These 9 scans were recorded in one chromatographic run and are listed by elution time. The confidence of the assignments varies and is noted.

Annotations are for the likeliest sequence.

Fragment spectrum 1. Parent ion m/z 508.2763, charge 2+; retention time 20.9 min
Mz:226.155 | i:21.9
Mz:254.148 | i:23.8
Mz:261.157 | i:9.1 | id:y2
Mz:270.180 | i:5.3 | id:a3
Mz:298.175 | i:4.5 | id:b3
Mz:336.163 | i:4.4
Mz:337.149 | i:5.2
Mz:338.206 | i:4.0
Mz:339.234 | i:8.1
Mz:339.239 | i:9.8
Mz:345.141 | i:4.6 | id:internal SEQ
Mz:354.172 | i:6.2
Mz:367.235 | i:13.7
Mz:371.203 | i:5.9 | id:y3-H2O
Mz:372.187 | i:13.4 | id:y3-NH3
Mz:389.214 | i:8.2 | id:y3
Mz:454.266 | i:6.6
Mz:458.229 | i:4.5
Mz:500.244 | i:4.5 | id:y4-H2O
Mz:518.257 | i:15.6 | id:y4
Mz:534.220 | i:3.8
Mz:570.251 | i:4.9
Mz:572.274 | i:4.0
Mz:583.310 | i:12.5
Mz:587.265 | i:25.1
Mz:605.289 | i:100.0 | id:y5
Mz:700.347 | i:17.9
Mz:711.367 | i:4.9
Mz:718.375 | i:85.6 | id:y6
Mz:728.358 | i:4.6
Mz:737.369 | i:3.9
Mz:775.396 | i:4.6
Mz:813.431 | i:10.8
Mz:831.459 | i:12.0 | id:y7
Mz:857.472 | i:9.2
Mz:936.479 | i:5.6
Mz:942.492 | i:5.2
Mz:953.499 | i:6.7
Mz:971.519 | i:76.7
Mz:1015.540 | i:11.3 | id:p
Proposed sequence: T(-h2o)TLLSEQNK, probability 0.45 / TT(-h2o)LLSEQNK, probability 0.45
The site of the modification is ambiguous.
Source protein: Large ribosomal subunit protein uL23 (rplW, B8H4D6)

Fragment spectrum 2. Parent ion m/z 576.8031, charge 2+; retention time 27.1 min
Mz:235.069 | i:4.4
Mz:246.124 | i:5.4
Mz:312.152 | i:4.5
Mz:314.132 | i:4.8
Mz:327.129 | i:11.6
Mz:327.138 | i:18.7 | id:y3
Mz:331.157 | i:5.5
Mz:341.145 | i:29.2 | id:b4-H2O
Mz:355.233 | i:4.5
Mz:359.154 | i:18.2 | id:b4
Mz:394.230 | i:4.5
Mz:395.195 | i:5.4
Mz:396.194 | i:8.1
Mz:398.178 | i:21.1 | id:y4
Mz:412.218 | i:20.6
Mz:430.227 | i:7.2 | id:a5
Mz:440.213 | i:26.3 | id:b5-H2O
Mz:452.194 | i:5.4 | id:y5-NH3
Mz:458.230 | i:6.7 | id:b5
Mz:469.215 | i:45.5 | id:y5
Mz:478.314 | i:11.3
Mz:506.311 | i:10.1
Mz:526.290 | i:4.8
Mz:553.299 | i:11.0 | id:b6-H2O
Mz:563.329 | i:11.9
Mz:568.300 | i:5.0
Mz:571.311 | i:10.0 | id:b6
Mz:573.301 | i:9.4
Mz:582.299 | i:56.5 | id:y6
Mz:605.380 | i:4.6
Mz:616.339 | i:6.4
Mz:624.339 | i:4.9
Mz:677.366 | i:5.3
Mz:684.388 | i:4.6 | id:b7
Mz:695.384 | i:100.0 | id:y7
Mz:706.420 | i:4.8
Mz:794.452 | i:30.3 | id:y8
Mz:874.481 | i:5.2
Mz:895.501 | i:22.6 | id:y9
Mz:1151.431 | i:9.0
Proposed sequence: AGETVLIAAHGN, probability 0.99
Precursor mass error: -1.6 ppm | Backbone bonds with an ion: 7 of 11 | Source protein: 2,3-bisphosphoglycerate-dependent phosphoglycerate mutase (gpmA, B8GYN6)

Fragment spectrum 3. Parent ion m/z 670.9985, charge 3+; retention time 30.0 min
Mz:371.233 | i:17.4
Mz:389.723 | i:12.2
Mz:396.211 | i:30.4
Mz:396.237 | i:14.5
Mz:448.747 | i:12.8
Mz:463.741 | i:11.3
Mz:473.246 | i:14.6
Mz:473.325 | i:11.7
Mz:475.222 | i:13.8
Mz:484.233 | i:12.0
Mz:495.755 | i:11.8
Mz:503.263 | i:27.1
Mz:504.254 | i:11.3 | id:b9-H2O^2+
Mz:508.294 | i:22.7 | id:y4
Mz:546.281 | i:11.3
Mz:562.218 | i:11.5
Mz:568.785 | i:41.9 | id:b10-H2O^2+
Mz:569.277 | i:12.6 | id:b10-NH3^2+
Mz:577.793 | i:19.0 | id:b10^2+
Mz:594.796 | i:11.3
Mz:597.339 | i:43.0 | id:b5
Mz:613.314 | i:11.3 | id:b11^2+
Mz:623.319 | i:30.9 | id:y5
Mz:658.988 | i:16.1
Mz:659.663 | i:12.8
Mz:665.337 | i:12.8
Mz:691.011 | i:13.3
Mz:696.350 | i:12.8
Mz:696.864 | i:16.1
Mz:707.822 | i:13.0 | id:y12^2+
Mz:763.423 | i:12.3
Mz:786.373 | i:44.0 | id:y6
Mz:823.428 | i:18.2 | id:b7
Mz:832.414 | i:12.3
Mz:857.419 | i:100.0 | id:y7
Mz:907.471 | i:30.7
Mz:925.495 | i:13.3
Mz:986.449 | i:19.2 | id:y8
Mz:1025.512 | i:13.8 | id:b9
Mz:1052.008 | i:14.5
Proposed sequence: LTRPEPETTQ(deam)AYDLGYR, probability 0.90
Precursor mass error: +2.1 ppm | Backbone bonds with an ion: 7 of 16 | Source protein: TonB-dependent receptor (CCNA_00210, A0A0H3C4Q2)

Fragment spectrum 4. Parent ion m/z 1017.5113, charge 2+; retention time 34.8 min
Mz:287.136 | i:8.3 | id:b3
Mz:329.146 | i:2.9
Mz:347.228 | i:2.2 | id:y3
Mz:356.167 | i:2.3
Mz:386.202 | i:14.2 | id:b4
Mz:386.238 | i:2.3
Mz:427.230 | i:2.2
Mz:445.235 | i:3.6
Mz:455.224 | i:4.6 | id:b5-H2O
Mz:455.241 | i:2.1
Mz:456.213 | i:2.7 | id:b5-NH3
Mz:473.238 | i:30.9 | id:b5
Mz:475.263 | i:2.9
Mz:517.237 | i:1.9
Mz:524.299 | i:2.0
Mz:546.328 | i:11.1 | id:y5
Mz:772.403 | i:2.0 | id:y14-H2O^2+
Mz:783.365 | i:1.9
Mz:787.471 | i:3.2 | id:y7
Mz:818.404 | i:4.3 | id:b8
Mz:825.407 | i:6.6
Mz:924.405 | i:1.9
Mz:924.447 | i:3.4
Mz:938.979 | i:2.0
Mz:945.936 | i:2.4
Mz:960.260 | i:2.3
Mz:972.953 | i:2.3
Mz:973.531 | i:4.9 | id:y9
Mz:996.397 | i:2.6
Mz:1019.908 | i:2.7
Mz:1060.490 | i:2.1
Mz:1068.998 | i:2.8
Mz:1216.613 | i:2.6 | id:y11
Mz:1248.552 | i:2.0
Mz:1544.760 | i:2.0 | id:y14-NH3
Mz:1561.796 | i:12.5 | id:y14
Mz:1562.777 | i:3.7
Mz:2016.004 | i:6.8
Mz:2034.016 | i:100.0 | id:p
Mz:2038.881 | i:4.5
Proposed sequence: ASQVSPTFQN(deam)GEQIQASLK, probability 0.80 / ASQVSPTFQ(deam)NGEQIQASLK, probability 0.05
The site of the modification is ambiguous.
Source protein: Uncharacterized protein (CCNA_00519, A0A0H3C615)

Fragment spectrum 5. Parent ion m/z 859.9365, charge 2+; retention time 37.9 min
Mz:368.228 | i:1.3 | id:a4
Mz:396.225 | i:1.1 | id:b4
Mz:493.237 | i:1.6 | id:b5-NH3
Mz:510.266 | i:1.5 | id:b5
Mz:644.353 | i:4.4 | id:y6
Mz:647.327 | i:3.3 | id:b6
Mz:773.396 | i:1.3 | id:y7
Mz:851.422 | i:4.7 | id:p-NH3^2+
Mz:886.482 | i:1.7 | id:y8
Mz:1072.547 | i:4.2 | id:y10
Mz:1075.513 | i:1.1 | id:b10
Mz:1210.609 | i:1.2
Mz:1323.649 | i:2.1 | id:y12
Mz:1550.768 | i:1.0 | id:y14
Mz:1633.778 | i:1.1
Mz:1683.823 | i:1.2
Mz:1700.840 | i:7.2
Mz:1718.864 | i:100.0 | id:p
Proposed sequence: PANINHGELEPMAIGR, probability 0.90
Precursor mass error: +0.8 ppm | Backbone bonds with an ion: 7 of 15 | Source protein: Phosphomethylpyrimidine synthase (thiC, B8GX84)

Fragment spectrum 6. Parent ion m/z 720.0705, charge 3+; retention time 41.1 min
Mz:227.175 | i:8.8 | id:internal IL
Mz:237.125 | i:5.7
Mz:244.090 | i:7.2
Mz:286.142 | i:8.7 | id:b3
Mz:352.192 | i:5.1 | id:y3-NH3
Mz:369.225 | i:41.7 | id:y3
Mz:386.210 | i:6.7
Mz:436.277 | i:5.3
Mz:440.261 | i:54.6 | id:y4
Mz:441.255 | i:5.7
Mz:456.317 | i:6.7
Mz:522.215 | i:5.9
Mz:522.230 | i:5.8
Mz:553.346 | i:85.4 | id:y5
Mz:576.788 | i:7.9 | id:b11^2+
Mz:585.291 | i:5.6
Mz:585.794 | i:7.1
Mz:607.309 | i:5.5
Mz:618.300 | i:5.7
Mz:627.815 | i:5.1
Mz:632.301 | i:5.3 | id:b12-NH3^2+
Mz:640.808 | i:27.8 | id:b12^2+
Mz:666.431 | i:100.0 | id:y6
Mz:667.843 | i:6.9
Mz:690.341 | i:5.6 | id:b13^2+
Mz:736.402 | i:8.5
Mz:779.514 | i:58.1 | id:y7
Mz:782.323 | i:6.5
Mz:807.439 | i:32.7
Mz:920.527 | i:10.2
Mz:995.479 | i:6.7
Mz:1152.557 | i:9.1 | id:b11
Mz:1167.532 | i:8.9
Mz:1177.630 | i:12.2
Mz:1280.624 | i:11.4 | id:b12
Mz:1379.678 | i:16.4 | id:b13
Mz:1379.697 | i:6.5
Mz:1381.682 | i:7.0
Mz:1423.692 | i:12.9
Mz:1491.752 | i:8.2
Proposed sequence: VDAVISHN(deam)SIDQVILIAPPR, probability 0.85 / anything else, probability 0.15
Precursor mass error: +4.8 ppm | Backbone bonds with an ion: 8 of 19 | Source protein: Host cell attachment protein (CCNA_02604, A0A0H3CAZ2)

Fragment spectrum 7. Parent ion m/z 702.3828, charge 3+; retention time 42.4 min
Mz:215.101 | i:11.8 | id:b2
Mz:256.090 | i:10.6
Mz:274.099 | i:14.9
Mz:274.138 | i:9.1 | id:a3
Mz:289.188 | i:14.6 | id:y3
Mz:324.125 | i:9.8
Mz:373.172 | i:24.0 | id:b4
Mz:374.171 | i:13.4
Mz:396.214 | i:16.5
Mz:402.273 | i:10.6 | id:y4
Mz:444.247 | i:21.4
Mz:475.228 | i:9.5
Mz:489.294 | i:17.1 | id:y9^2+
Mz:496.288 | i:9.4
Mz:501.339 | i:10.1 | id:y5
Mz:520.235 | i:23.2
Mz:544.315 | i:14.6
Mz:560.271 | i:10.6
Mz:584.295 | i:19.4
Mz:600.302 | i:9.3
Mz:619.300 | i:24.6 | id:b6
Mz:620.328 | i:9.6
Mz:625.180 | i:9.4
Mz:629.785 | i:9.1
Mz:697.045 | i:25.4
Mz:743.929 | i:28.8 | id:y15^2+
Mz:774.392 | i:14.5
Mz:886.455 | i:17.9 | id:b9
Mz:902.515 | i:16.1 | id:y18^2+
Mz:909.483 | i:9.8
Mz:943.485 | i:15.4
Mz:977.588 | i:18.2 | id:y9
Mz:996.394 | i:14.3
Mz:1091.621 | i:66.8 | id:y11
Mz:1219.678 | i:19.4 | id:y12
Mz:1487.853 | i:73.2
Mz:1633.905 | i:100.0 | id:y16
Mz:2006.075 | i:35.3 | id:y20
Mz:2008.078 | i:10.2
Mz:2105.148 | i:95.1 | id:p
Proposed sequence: VN(deam)SAVFPGLQGGPLEHVIAAK, probability 0.98
Precursor mass error: -2.4 ppm | Backbone bonds with an ion: 12 of 20 | Source protein: Serine hydroxymethyltransferase (glyA, Q9A8J6)

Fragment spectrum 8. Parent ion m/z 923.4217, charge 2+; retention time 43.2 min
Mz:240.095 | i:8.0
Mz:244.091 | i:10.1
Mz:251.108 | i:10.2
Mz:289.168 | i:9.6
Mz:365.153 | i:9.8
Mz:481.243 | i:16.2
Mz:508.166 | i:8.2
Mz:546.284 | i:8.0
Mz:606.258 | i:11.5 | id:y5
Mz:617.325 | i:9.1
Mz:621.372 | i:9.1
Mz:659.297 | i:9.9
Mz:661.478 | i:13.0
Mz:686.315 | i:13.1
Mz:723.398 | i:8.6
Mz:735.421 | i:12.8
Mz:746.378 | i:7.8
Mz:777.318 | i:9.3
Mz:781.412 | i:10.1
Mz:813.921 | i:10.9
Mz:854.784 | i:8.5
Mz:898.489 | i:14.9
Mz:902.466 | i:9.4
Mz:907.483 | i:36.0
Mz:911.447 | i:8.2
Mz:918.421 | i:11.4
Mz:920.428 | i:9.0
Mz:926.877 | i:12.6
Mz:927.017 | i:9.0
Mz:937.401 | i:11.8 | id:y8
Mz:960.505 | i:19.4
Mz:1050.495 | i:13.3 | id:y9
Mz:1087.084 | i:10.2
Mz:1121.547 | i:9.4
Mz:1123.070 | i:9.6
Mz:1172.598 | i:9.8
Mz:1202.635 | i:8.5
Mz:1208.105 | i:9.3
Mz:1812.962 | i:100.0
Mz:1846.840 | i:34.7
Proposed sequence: YEADGLFLMTVDSN(deam)NR, probability 0.45 / YEADGLFLMTVDSNN(deam)R, probability 0.10 / anything else, probability 0.45
The site of the modification is ambiguous.

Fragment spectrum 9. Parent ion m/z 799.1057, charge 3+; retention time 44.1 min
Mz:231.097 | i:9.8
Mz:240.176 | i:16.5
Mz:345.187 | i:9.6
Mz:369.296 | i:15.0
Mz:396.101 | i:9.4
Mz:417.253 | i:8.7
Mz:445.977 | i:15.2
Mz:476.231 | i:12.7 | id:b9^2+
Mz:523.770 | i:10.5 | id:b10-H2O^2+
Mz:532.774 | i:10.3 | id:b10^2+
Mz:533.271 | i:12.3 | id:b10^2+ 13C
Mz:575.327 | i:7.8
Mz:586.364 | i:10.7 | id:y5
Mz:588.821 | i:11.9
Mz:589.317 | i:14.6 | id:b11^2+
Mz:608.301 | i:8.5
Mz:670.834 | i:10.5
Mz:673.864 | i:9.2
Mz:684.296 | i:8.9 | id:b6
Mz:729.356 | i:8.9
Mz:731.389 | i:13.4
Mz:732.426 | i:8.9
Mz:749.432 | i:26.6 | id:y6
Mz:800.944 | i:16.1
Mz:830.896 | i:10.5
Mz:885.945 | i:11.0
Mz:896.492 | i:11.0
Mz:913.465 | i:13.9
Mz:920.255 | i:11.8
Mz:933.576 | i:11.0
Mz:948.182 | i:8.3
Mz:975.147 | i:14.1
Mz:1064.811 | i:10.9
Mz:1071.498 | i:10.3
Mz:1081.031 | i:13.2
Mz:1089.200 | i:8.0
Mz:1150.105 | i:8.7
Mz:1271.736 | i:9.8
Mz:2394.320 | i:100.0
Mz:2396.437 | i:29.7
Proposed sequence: N(deam)RPEDAPIGLIAVDALYSPVKR, probability 0.85 / anything else, probability 0.15
Precursor mass error: +1.9 ppm | Backbone bonds with an ion: 6 of 21 | Source protein: DNA-directed RNA polymerase subunit alpha (rpoA, B8H4F8)

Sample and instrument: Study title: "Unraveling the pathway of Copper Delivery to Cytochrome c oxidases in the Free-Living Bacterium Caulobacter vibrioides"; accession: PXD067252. The sample is from Caulobacter vibrioides NA1000. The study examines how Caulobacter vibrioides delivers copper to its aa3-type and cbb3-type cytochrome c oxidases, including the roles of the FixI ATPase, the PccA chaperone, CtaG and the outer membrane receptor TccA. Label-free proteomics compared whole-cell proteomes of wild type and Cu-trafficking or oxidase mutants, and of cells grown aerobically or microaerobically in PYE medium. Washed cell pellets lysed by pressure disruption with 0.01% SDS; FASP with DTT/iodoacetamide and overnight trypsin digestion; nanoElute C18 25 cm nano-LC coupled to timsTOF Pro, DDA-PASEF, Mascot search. Protease used: trypsin. For these measurements the instrument was timsTOF Pro.